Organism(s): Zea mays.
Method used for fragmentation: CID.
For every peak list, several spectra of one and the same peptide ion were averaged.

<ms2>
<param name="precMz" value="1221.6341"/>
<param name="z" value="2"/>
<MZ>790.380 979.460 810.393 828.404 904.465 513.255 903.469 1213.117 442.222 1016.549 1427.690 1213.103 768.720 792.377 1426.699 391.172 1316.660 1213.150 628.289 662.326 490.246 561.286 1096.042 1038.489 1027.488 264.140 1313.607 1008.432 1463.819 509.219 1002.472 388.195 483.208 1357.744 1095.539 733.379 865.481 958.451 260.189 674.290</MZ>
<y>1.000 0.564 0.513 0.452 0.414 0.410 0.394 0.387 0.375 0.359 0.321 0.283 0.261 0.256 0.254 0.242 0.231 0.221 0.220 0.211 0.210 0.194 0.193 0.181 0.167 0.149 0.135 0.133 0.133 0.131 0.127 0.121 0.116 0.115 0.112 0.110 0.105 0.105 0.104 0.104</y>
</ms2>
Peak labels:
391.17  y3+
490.25  y4+
561.29  y5+
662.33  y6+
733.38  y7+
790.38  y8+
903.47  y9+
1016.55  y10+
1357.74  y13+
442.22  b4+
513.26  b5+
628.29  b6+
828.40  b8+
1313.61  b12+
1426.70  b13+
810.39  b8-H2O+
1213.12  precursor-NH3++
904.47  y9+ M+1
1427.69  b13+ M+1
Possible sequences:
1) IEQAADSIEQDLILLGATAVEDK (confidence 99%)
Matched intensity: 62%; Bond coverage: 14 of 22; Residues whose order the peaks leave open: I1-A4, S7-I8, E9-Q10, D11-L12, E21-K23